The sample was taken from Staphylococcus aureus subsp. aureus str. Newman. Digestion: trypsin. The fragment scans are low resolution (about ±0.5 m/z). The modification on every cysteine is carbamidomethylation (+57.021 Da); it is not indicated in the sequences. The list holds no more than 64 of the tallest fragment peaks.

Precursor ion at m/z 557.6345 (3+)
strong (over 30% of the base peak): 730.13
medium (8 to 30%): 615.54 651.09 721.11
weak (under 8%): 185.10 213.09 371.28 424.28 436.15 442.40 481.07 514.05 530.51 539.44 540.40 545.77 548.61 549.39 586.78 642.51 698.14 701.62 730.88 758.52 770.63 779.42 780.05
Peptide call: IVGTAGGGM[Oxidation]VAVTVTGHK
Probability correct: 90%
Elemental formula: C71H123N21O23S | Backbone bonds with an ion: 4 of 17 | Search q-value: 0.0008 | Species: Staphylococcus aureus | Measured neutral mass: 1669.882 Da | Order not fixed by the main ion series: A5-K18
Fragment matches: y13 2+ or b14 2+ 615.54; y14 2+ 651.09; y15 2+ 701.62; y16-H2O 2+ 721.11; y16 2+ 730.13; y17-H2O 2+ 770.63; y17 2+ 779.42